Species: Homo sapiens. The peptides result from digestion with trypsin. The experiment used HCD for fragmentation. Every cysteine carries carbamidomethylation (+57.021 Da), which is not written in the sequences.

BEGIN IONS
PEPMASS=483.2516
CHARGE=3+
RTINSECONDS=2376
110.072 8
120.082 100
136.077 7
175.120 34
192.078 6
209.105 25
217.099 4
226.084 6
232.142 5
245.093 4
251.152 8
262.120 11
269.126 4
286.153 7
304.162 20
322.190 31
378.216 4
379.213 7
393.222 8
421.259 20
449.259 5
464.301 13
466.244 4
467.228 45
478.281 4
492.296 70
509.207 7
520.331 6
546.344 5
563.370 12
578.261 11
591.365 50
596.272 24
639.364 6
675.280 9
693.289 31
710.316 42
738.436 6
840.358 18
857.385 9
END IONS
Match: AHLVAVFNEYQ[+0.9840]R (99%)
Mods: deamidation on Q11
Precursor error: +5.1 ppm
Share of listed intensity explained: 86%
Backbone bonds with an ion: 10 of 11
Protein: Annexin A11 (ANXA11, P50995)
Protein's organism: Homo sapiens
Assigned peaks: 175.120 y_1, 304.162 y_2, 467.228 y_3, 596.272 y_4, 710.316 y_5, 857.385 y_6, 209.105 b_2, 322.190 b_3, 421.259 b_4, 492.296 b_5, 591.365 b_6, 738.436 b_7, 286.153 y_2-H2O, 578.261 y_4-H2O, 693.289 y_5-NH3, 840.358 y_6-NH3, 464.301 a_5, 563.370 a_6, 251.152 internal HL, 262.120 internal FN, 110.072 Imm-H, 120.082 Imm-F, 136.077 Imm-Y